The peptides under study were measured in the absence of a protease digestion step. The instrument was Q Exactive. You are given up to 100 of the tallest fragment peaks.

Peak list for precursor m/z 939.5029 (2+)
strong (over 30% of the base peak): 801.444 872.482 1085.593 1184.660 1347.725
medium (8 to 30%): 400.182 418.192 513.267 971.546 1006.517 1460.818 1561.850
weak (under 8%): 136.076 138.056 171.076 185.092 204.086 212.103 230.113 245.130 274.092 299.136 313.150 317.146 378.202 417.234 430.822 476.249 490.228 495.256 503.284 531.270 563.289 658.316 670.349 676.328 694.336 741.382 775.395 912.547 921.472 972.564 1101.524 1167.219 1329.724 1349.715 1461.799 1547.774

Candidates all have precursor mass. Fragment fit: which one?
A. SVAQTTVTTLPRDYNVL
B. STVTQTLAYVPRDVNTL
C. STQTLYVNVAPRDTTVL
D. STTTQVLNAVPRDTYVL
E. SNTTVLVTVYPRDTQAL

Answer: C, STQTLYVNVAPRDTTVL.

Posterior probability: 0.99
Ion assignments: imm Y (136.08) | b2-H2O (171.08) | int(TQ-H2O) (212.10) | int(TQ) (230.11) | b3-H2O (299.14) | b3 (317.15) | int(TLY) (378.20) | b4-H2O (400.18) | b4 (418.19) | int(YVNV) (476.25) | a5 (503.28) | b5-H2O (513.27) | b5 (531.27) | int(PRDTTV) (670.35) | b6-H2O (676.33) | b6 (694.34) | b7-H2O (775.40) | y7 (801.44) | y8 (872.48) | y9 (971.55) | b9 (1006.52) | y10 (1085.59) | y11 (1184.66) | y12-H2O (1329.72) | y12 (1347.73) | y13 (1460.82) | y14 (1561.85)